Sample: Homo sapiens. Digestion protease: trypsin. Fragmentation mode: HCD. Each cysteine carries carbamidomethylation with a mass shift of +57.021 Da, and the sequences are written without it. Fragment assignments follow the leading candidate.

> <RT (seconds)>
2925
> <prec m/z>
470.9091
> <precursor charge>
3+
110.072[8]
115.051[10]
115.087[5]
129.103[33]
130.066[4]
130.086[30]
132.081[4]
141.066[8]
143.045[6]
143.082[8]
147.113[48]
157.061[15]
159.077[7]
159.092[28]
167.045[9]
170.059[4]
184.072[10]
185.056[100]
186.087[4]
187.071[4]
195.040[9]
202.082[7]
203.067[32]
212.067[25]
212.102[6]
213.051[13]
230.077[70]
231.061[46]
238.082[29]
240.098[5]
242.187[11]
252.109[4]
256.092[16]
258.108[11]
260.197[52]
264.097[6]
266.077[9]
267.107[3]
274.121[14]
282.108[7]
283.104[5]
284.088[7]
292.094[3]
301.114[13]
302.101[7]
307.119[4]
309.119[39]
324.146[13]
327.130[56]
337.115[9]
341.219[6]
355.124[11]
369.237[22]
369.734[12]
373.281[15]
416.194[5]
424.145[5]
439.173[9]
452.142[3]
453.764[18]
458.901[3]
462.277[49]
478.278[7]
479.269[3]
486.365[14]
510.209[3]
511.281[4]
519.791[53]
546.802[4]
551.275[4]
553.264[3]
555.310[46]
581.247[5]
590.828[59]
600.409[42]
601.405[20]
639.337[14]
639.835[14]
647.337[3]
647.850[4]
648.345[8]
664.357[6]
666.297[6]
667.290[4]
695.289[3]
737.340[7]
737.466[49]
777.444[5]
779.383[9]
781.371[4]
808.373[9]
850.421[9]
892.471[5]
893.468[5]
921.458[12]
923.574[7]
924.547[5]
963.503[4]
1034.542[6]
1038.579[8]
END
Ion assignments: 147.113 y1 +K, 260.197 y2 +L, 373.281 y3 +I, 486.365 y4 +L, 600.409 y5 +N, 737.466 y6 +H, 369.237 y6 2+, 462.277 y7 2+ +W, 1038.579 y8 +D, 519.791 y8 2+, 555.310 y9 2+ +A, 590.828 y10 2+ +A, 647.850 y11 2+ +N, 230.077 b2 +DN, 301.114 b3 +A, 129.103 y1-H2O, 130.086 y1-NH3, 242.187 y2-H2O, 453.764 y7-NH3 2+, 511.281 y8-NH3 2+, 639.337 y11-NH3 2+, 212.067 b2-H2O, 213.051 b2-NH3, 283.104 b3-H2O, 284.088 b3-NH3, 355.124 b4-NH3, 202.082 a2, 115.087 internal AA-CO, 143.082 internal AA, 159.077 internal AD-CO, 186.087 internal NA, 187.071 internal AD, 252.109 internal HN, 258.108 internal AAD, 324.146 internal WH, 341.219 internal NLI, 439.173 internal DWH, 478.278 internal HNLI, 510.209 internal ADWH, 551.275 internal WHNL, 110.072 imm H, 159.092 imm W, 639.835 y11-NH3 2+ M+1
Likeliest peptide: DNAADWHNLILK at M+1
Confidence: probable, 90%
Chemical formula: C63H96N18O19
Calculated mass: 1408.7099 Da
Share of listed intensity explained: 57%
Bonds covered: 11 of 11
Protein match: Cyclin-dependent kinase 2-interacting protein (CINP, Q9BW66)
Residues: 25-36
Measured neutral mass: 1409.705 Da (M+1 peak)